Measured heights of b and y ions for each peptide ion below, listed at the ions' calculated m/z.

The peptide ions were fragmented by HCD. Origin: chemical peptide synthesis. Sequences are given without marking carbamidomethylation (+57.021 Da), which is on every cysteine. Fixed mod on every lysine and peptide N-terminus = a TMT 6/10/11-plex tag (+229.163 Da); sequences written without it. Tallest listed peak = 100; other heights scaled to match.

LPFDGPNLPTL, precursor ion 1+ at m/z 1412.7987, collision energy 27
330.202 2 y_3
343.254 12 b_1
440.307 1 b_2
587.375 5 b_3
654.382 2 y_6
702.402 100 b_4
711.404 4 y_7
759.424 9 b_5
856.477 1 b_6
970.520 11 b_7
1070.552 33 y_10
1083.604 52 b_8
1180.656 2 b_9
1281.704 4 b_10

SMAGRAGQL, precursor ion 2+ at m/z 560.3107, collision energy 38
132.102 16 y_1
260.160 11 y_2
317.202 59 b_1
366.705 98 b_5^2+
388.219 20 y_4
430.734 43 b_7^2+
448.243 59 b_2
494.763 100 b_8^2+
519.280 72 b_3
576.301 52 b_4
601.342 23 y_6
672.379 51 y_7
803.419 72 y_8
860.461 13 b_7

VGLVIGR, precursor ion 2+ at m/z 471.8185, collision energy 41
175.119 57 y_1
232.140 14 y_2
329.239 16 b_1
345.224 12 y_3
386.260 32 b_2
444.293 9 y_4
499.344 100 b_3
557.377 5 y_5
598.413 65 b_4
614.398 32 y_6
711.497 7 b_5

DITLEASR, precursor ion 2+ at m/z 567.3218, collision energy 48
175.119 87 y_1
262.151 13 y_2
333.188 43 y_3
345.197 100 b_1
458.281 38 b_2
462.231 7 y_4
559.329 62 b_3
575.315 6 y_5
672.413 22 b_4
676.362 7 y_6
789.446 21 y_7
801.456 15 b_5
872.493 2 b_6